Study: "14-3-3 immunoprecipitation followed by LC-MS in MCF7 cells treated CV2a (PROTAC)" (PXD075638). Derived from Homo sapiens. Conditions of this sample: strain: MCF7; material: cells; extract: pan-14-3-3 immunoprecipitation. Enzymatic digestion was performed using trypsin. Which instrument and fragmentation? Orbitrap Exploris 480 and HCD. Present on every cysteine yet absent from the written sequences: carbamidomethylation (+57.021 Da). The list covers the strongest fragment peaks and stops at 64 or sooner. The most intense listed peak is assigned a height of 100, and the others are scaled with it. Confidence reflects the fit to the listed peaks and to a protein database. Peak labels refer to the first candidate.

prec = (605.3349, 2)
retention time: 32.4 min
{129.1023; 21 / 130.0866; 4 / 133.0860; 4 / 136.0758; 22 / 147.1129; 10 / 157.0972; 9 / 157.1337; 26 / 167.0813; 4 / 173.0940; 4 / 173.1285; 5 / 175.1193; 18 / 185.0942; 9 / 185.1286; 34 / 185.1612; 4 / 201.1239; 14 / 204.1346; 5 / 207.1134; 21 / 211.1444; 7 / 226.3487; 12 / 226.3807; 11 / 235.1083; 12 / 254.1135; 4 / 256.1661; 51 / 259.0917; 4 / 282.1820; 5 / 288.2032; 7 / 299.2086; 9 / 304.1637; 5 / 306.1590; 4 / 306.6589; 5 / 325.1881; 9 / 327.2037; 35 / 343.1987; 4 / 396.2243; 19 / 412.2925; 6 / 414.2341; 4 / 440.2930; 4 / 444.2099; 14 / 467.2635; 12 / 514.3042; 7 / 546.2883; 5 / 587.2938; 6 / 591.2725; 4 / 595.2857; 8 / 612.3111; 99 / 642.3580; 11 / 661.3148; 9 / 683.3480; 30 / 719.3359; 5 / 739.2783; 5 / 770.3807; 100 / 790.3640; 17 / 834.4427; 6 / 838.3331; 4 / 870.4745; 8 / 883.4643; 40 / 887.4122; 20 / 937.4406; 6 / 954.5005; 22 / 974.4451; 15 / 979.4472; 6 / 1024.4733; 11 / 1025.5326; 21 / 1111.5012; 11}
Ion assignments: 770.3807 -> y7, 612.3111 -> y5, 256.1661 -> b3, 883.4643 -> y8, 327.2037 -> b4, 185.1286 -> b2, 683.3480 -> y6, 157.1337 -> a2, 954.5005 -> y9, 1025.5326 -> y10, 175.1193 -> y1, 201.1239 -> internal-LS, 299.2086 -> a4, 595.2857 -> y5-NH3, 304.1637 -> y2, 173.1285 -> internal-LS-CO, 343.1987 -> internal-AALS
Leading candidate: ALAALSAPPNER
Chance of being right: 99%
Mods: none; Elemental formula: C52H88N16O17; Calculated mass: 1208.6513 Da; Mass error: +3.2 ppm; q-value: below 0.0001; Species: Homo sapiens; Observed mass: 1208.655 Da; Order taken from the database: A1-L2, P8-N10